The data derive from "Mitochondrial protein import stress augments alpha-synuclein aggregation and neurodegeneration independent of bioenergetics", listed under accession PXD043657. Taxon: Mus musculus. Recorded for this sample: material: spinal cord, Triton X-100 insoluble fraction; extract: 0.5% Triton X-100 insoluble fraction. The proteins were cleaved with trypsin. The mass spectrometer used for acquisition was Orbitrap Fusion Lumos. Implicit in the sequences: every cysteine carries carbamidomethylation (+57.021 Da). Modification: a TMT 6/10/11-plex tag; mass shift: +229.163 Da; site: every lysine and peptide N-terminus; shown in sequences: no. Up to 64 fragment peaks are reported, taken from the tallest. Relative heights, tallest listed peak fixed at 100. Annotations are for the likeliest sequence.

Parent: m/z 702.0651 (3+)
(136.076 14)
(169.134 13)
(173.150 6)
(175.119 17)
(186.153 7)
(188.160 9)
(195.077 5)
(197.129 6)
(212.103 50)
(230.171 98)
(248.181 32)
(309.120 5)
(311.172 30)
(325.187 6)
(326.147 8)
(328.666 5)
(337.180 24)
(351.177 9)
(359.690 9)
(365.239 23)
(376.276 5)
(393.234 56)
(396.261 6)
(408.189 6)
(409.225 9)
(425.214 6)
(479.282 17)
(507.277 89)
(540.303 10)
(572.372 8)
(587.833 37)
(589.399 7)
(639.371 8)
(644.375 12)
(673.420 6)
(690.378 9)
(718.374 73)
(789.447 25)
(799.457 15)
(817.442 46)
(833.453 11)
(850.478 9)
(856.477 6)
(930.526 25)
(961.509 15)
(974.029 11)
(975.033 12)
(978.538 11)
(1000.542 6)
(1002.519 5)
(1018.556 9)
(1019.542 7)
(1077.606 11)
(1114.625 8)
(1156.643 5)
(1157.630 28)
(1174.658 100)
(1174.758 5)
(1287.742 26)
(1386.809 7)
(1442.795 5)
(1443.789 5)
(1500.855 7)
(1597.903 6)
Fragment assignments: 175.119 (y1 +R) | 589.399 (y3 +GK) | 850.478 (y5 +CT) | 978.538 (y6 +Q) | 1077.606 (y7 +V) | 1174.658 (y8 +P) | 587.833 (y8^2) | 1287.742 (y9 +L) | 644.375 (y9^2) | 1386.809 (y10 +V) | 1500.855 (y11 +N) | 1597.903 (y12 +P) | 799.457 (y12^2) | 856.477 (y13^2 +N) | 393.234 (b1 +Y) | 507.277 (b2 +N) | 718.374 (b4 +PN) | 817.442 (b5 +V) | 930.526 (b6 +L) | 572.372 (y3-NH3) | 673.420 (y4-NH3) | 833.453 (y5-NH3) | 961.509 (y6-NH3) | 1156.643 (y8-H2O) | 1157.630 (y8-NH3) | 365.239 (a1) | 479.282 (a2) | 690.378 (a4) | 789.447 (a5) | 169.134 (internal PV-CO) | 197.129 (internal PV) | 212.103 (internal NP) | 311.172 (internal PNV) | 325.187 (internal PVQ) | 326.147 (internal NPN) | 425.214 (internal NPNV) | 136.076 (imm. Y) | 230.171 (tag ion)
Potential peptides:
* YNPNVLPVQCTGKR (confidence 99%)
Formula: C87[13C]8H156N24[15N]2O25S
Calculated mass: 2103.1665 Da
Precursor error: +3.3 ppm
Intensity explained: 80%
Cleavages seen: 11 of 13
From protein: Sodium/potassium-transporting ATPase subunit beta-1 (Atp1b1, P14094)
Position in protein: 205-218
Taxon: Mus musculus
Neutral mass: 2103.173 Da